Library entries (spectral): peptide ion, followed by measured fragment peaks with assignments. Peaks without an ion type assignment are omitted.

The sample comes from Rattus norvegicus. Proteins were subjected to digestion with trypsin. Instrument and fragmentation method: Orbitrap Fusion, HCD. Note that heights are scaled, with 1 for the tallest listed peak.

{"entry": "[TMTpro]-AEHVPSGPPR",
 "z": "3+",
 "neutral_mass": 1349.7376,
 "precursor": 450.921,
 "mzs": [175.119,237.134,255.145,305.215,305.669,321.680,348.257,352.198,369.224,376.252,409.220,426.246,477.299,505.294,513.278,593.304,610.330,614.358,642.353],
 "intensities": [0.123,0.043,0.077,0.151,0.057,0.229,0.074,0.169,0.062,0.252,0.048,0.122,0.166,1.000,0.284,0.051,0.516,0.108,0.200],
 "assignment": ["y1","internal HV","y2-NH3","intact tag","y6++","b3++","a1","y3-NH3","y3","b1","y4-NH3","y4","a2","b2","y5","y6-NH3","y6","a3","b3"]}
Match confidence: 99%